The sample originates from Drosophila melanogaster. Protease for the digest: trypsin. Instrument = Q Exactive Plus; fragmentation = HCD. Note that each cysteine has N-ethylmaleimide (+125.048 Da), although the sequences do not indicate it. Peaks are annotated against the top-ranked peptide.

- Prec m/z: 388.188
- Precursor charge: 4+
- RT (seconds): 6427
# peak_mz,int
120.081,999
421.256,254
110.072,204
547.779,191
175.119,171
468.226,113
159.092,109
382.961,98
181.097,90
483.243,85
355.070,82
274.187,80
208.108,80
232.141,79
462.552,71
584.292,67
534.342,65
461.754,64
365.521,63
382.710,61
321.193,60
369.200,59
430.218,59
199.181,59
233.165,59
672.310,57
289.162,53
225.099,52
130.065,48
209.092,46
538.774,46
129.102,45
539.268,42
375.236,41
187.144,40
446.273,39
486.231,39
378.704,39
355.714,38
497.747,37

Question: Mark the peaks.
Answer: y1+ +R at 175.119; y2+ +G at 232.141; y3+ +H at 369.200; y4+ +N at 483.243; y5+ +T at 584.292; y11+++ at 468.226; DDRV internal at 486.231; immonium H at 110.072; immonium F at 120.081; immonium W at 159.092

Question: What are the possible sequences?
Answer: FDDRVWFTNHGR, 99%

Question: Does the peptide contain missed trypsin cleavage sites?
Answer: 1 altogether: after R4.

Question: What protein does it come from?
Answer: Apoptosome protein Dark (Dark, Q7KLI1), residues 584 to 595 (not unique: other genes encoding it, 2).